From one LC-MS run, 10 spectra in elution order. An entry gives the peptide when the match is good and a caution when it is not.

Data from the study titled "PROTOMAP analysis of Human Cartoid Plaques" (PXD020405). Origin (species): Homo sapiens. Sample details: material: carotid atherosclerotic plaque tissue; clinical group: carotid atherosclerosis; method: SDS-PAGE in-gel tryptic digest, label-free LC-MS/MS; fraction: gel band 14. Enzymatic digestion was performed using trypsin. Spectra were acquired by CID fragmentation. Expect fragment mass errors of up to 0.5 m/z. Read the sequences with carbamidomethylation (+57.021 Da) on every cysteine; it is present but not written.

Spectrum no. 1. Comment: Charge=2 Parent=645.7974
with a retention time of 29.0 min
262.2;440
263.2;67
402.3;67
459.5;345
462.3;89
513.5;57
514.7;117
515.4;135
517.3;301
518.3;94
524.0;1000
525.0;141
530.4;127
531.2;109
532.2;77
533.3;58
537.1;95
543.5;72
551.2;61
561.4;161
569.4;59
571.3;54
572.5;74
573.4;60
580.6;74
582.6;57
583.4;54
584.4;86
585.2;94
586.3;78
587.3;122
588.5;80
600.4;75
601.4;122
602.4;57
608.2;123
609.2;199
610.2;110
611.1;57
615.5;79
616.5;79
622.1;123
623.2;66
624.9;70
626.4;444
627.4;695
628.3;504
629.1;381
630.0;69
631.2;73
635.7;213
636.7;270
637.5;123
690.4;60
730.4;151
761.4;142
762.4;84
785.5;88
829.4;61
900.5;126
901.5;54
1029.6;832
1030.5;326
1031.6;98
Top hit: [Formyl]-SEERAEVAESR
Match confidence: 65%
Could also be: S[Formyl]EERAEVAESR (prob. 20%)
Precursor neutral mass: 1289.580 Da
Fragment annotation, taking the likeliest candidate: 262.2 -> y2, 459.5 -> y8^2, 462.3 -> y4, 524.0 -> y9^2, 530.4 -> b4, 543.5 -> y5-H2O, 561.4 -> y5, 584.4 -> b5-NH3, 601.4 -> b5, 602.4 -> b5 isotope, 636.7 -> p-H2O^2, 690.4 -> y6, 730.4 -> b6, 761.4 -> y7, 762.4 -> y7 isotope, 829.4 -> b7, 900.5 -> b8, 901.5 -> b8 isotope, 1029.6 -> b9, 1030.5 -> b9 isotope

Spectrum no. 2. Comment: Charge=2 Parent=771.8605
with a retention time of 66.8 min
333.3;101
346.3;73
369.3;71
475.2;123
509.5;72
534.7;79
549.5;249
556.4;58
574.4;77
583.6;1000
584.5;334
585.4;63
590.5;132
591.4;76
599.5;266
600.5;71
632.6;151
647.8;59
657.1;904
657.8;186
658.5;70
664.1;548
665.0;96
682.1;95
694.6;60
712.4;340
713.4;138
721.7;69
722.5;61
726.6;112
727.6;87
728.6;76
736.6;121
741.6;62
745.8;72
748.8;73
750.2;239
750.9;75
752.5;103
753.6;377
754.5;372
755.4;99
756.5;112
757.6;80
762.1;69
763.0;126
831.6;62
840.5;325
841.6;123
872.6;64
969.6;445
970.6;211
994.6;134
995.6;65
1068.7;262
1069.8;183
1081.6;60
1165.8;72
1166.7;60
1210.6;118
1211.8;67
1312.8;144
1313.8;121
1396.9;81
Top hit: TEDEVEKYSESVK
Match confidence: 99%
Share of listed intensity explained: 47%
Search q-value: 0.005
Protein: Tropomyosin beta chain (TPM2, P07951)
Location: 53-65
Precursor neutral mass: 1541.706 Da
Fragment annotation: 333.3 -> y3, 346.3 -> b3, 475.2 -> b4, 549.5 -> y5, 556.4 -> b5-H2O, 574.4 -> b5, 590.5 -> y10-H2O^2, 599.5 -> y10^2, 657.1 -> y11^2, 712.4 -> y6, 713.4 -> y6 isotope, 763.0 -> p-H2O^2, 831.6 -> b7, 840.5 -> y7, 841.6 -> y7 isotope, 969.6 -> y8, 970.6 -> y8 isotope, 994.6 -> b8, 995.6 -> b8 isotope, 1068.7 -> y9, 1069.8 -> y9 isotope, 1081.6 -> b9, 1210.6 -> b10, 1211.8 -> b10 isotope, 1312.8 -> y11, 1313.8 -> y11 isotope

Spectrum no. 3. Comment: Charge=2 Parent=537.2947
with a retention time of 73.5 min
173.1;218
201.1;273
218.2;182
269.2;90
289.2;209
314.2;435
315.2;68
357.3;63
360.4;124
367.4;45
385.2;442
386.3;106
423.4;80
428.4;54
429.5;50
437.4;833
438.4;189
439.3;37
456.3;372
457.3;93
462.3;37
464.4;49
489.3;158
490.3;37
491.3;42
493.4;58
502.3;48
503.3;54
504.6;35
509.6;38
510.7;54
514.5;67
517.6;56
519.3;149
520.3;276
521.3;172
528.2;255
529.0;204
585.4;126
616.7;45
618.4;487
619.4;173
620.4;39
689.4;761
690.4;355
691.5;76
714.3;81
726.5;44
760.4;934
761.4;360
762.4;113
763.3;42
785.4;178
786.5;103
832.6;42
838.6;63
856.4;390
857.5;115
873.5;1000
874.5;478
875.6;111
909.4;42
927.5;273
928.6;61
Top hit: SLLAAEEAAAK
Match confidence: 99%
Share of listed intensity explained: 80%
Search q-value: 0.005
Protein: Isoform 6 of Tropomyosin alpha-1 chain (TPM1, P09493-6)
Location: 70-80
Precursor neutral mass: 1072.575 Da
Fragment annotation: 173.1 -> a2, 201.1 -> b2, 218.2 -> y2, 289.2 -> y3, 314.2 -> b3, 357.3 -> a4, 360.4 -> y4, 367.4 -> b4-H2O, 385.2 -> b4, 386.3 -> b4 isotope, 437.4 -> y9^2, 456.3 -> b5, 457.3 -> b5 isotope, 489.3 -> y5, 490.3 -> y5 isotope, 528.2 -> p-H2O^2, 585.4 -> b6, 618.4 -> y6, 619.4 -> y6 isotope, 689.4 -> y7, 690.4 -> y7 isotope, 714.3 -> b7, 760.4 -> y8, 761.4 -> y8 isotope, 785.4 -> b8, 786.5 -> b8 isotope, 838.6 -> b9-H2O, 856.4 -> b9, 857.5 -> b9 isotope, 873.5 -> y9, 874.5 -> y9 isotope, 927.5 -> b10, 928.6 -> b10 isotope

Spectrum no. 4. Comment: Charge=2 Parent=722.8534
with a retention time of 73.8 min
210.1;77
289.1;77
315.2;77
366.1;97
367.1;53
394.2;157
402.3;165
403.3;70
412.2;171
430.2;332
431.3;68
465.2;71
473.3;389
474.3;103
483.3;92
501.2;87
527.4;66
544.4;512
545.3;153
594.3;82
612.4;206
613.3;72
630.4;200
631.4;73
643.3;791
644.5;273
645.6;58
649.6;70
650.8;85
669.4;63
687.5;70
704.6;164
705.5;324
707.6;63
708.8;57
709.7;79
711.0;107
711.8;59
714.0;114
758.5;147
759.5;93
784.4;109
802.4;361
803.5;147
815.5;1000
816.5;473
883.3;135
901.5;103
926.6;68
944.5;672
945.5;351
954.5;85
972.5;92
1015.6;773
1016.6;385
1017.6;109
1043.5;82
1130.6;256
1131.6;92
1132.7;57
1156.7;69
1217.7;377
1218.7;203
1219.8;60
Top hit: [Formyl]-KASDAEGDVAALNR
Match confidence: 80%
Could also be: K[Formyl]ASDAEGDVAALNR (prob. 5%)
Protein: Isoform 2 of Tropomyosin alpha-4 chain (TPM4, P67936-2)
Location: 77-90
Precursor neutral mass: 1443.692 Da
Fragment annotation, taking the likeliest candidate: 210.1 -> b2-H2O, 289.1 -> y2, 315.2 -> b3, 402.3 -> y3, 412.2 -> b4-H2O, 430.2 -> b4, 431.3 -> b4 isotope, 473.3 -> y4, 474.3 -> y4 isotope, 483.3 -> b5-H2O, 501.2 -> b5, 527.4 -> y5-NH3, 544.4 -> y5, 545.3 -> y5 isotope, 612.4 -> b6-H2O, 630.4 -> b6, 631.4 -> b6 isotope, 643.3 -> y6, 669.4 -> b7-H2O, 687.5 -> b7, 714.0 -> p-H2O^2, 758.5 -> y7, 759.5 -> y7 isotope, 784.4 -> b8-H2O, 802.4 -> b8, 803.5 -> b8 isotope, 815.5 -> y8, 816.5 -> y8 isotope, 901.5 -> b9, 926.6 -> y9-H2O, 944.5 -> y9, 945.5 -> y9 isotope, 954.5 -> b10-H2O, 972.5 -> b10, 1015.6 -> y10, 1016.6 -> y10 isotope, 1043.5 -> b11, 1130.6 -> y11, 1131.6 -> y11 isotope, 1156.7 -> b12, 1217.7 -> y12, 1218.7 -> y12 isotope

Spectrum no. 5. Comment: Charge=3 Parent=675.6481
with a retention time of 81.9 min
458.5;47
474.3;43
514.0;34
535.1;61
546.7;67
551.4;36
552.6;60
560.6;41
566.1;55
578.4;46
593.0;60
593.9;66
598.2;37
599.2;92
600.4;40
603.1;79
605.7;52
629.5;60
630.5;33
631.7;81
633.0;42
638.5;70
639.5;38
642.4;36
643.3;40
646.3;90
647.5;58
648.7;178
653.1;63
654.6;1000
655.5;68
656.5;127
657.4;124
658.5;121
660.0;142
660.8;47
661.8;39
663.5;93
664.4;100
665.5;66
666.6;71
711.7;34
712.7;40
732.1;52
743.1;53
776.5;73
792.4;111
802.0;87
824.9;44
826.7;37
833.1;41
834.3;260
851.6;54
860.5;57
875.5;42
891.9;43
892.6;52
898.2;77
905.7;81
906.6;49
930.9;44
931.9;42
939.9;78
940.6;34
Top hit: [Formyl]-AMKDEEKMELQEM[Oxidation]QLK
Match confidence: 45%
Could also be: [Formyl]-AMKDEEKMEIQEM[Oxidation]QLK (prob. 45%)
Precursor neutral mass: 2023.922 Da
Fragment annotation, taking the likeliest candidate: 474.3 -> b4, 599.2 -> y14^3, 646.3 -> y5-H2O, 664.4 -> y5, 792.4 -> y6, 834.3 -> y13^2, 860.5 -> b7, 905.7 -> y7, 906.6 -> y7 isotope

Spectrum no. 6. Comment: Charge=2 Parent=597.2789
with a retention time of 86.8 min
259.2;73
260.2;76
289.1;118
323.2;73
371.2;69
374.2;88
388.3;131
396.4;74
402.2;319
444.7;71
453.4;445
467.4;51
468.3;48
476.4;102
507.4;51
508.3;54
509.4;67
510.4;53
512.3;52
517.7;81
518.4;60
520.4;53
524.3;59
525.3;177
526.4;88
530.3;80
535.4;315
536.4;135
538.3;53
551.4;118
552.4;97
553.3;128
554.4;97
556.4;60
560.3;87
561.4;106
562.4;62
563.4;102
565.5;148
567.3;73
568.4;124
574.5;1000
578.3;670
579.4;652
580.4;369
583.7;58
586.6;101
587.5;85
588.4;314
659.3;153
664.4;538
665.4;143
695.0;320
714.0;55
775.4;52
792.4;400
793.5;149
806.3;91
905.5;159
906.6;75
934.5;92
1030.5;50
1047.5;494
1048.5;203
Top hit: [Formyl]-MELQEM[Oxidation]QLK
Match confidence: 45%
Could also be: [Formyl]-MEIQEM[Oxidation]QLK (prob. 45%)
Precursor neutral mass: 1192.543 Da
Fragment annotation, taking the likeliest candidate: 260.2 -> y2, 289.1 -> b2, 371.2 -> y3-NH3, 374.2 -> a3, 388.3 -> y3, 402.2 -> b3, 453.4 -> y7^2, 512.3 -> b4-H2O, 530.3 -> b4, 535.4 -> y4, 536.4 -> y4 isotope, 588.4 -> p-H2O^2, 659.3 -> b5, 664.4 -> y5, 665.4 -> y5 isotope, 775.4 -> y6-NH3, 792.4 -> y6, 793.5 -> y6 isotope, 806.3 -> b6, 905.5 -> y7, 906.6 -> y7 isotope, 934.5 -> b7, 1030.5 -> b8-NH3, 1047.5 -> b8, 1048.5 -> b8 isotope

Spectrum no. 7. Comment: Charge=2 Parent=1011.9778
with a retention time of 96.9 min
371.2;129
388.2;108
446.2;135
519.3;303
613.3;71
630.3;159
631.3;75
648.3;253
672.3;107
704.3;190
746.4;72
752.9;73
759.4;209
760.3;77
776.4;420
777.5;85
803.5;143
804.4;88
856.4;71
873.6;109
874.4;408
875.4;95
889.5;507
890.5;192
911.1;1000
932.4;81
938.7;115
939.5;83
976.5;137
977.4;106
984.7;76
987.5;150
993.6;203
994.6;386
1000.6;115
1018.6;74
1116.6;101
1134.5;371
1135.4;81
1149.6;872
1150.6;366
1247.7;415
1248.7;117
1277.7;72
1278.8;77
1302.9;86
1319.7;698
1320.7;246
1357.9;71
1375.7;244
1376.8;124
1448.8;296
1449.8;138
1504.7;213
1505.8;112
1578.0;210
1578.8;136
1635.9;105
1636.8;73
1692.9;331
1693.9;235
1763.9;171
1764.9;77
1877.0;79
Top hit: AMKDEEK[Acetyl]MELQEMQLK
Match confidence: 45%
Could also be: AMKDEEK[Acetyl]MEIQEMQLK (prob. 45%)
Precursor neutral mass: 2021.941 Da
Fragment annotation, taking the likeliest candidate: 371.2 -> y3-NH3, 388.2 -> y3, 446.2 -> b4, 519.3 -> y4, 630.3 -> y5-H2O, 648.3 -> y5, 704.3 -> b6, 752.9 -> b12^2, 759.4 -> y6-NH3, 760.3 -> y6-NH3 isotope, 776.4 -> y6, 777.5 -> y6 isotope, 856.4 -> b7-H2O, 874.4 -> b7, 875.4 -> b7 isotope, 889.5 -> y7, 890.5 -> y7 isotope, 911.1 -> y14^2, 976.5 -> y15^2, 987.5 -> b8-H2O, 1000.6 -> y8-H2O, 1018.6 -> y8, 1134.5 -> b9, 1135.4 -> b9 isotope, 1149.6 -> y9, 1150.6 -> y9 isotope, 1247.7 -> b10, 1248.7 -> b10 isotope, 1319.7 -> y10, 1320.7 -> y10 isotope, 1375.7 -> b11, 1376.8 -> b11 isotope, 1448.8 -> y11, 1449.8 -> y11 isotope, 1504.7 -> b12, 1505.8 -> b12 isotope, 1578.0 -> y12, 1578.8 -> y12 isotope, 1635.9 -> b13, 1636.8 -> b13 isotope, 1692.9 -> y13, 1693.9 -> y13 isotope, 1763.9 -> b14, 1764.9 -> b14 isotope, 1877.0 -> b15

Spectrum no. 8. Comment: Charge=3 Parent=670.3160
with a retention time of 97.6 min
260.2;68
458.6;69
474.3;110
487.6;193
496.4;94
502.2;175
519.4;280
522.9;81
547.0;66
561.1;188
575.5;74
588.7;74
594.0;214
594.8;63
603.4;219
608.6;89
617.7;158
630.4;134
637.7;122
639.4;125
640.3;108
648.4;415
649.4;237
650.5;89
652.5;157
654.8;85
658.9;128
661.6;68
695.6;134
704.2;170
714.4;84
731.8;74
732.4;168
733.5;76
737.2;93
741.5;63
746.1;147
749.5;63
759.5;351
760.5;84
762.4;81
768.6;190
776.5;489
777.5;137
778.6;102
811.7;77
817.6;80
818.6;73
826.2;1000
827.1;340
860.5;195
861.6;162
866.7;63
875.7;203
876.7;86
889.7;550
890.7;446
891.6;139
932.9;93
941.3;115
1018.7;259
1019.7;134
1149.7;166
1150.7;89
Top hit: [Formyl]-AMKDEEKMELQEMQLK
Match confidence: 45%
Could also be: [Formyl]-AMKDEEKMEIQEMQLK (prob. 40%)
Precursor neutral mass: 2007.926 Da
Fragment annotation, taking the likeliest candidate: 474.3 -> b4, 496.4 -> b8^2, 519.4 -> y4, 561.1 -> b9^2, 575.5 -> y9^2, 594.0 -> y14^3, 603.4 -> b5, 617.7 -> b10^2, 637.7 -> y15^3, 639.4 -> y10^2, 648.4 -> y5, 704.2 -> y11^2, 714.4 -> b6-H2O, 732.4 -> b6, 733.5 -> b6 isotope, 746.1 -> b12^2, 759.5 -> y6-NH3 or y12-H2O^2, 768.6 -> y12^2, 776.5 -> y6, 777.5 -> y6 isotope, 811.7 -> b13^2, 826.2 -> y13^2, 860.5 -> b7, 866.7 -> b14-H2O^2, 875.7 -> b14^2, 889.7 -> y7, 1018.7 -> y8, 1019.7 -> y8 isotope, 1149.7 -> y9, 1150.7 -> y9 isotope

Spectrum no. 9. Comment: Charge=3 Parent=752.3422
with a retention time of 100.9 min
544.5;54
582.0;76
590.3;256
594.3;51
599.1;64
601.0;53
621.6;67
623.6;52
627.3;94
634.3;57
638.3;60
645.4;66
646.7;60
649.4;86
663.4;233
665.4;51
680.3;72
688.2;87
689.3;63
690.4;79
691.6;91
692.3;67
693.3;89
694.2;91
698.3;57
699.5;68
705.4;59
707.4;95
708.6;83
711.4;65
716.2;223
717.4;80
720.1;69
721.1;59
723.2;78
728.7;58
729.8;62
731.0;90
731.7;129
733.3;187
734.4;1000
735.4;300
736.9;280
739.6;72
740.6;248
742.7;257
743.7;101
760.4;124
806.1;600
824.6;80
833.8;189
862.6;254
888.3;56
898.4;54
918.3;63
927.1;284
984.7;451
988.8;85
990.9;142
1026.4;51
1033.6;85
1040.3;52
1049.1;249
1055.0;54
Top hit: GTEDELDKYSEDLK[Acetyl]DAQEK
Match confidence: 85%
Share of listed intensity explained: 29%
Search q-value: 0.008
Protein: Isoform 2 of Tropomyosin alpha-4 chain (TPM4, P67936-2)
Location: 52-70
Precursor neutral mass: 2254.005 Da
Fragment annotation: 590.3 -> y5, 627.3 -> b6-H2O, 634.3 -> b11^2, 645.4 -> b6, 760.4 -> y6 or b7, 806.1 -> y13^2, 833.8 -> b14^2, 862.6 -> y14^2, 888.3 -> b8, 984.7 -> y16^2, 990.9 -> b17^2, 1049.1 -> y17^2

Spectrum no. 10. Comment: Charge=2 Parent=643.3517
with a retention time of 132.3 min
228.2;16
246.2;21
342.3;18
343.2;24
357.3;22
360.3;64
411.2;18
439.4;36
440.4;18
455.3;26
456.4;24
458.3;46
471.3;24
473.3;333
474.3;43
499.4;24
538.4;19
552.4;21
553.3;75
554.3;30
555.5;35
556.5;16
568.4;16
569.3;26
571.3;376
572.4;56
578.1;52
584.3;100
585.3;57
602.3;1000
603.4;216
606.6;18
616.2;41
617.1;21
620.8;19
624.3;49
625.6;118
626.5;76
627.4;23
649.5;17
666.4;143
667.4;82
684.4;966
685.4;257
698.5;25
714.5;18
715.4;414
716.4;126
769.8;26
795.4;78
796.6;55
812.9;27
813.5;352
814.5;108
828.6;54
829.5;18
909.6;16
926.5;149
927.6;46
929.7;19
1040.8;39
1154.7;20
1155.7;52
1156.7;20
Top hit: LDQTLLELNNL
Match confidence: 99%
Share of listed intensity explained: 81%
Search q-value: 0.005
Precursor neutral mass: 1284.689 Da
Fragment annotation: 246.2 -> y2, 343.2 -> y3-NH3, 357.3 -> b3, 360.3 -> y3, 455.3 -> y4-H2O, 458.3 -> b4, 473.3 -> y4, 474.3 -> y4 isotope, 553.3 -> b5-H2O, 571.3 -> b5, 572.4 -> b5 isotope, 584.3 -> y5-H2O, 602.3 -> y5, 603.4 -> y5 isotope, 666.4 -> b6-H2O, 684.4 -> b6, 685.4 -> b6 isotope, 715.4 -> y6, 716.4 -> y6 isotope, 795.4 -> b7-H2O, 813.5 -> b7, 814.5 -> b7 isotope, 828.6 -> y7, 829.5 -> y7 isotope, 909.6 -> b8-NH3, 926.5 -> b8, 927.6 -> b8 isotope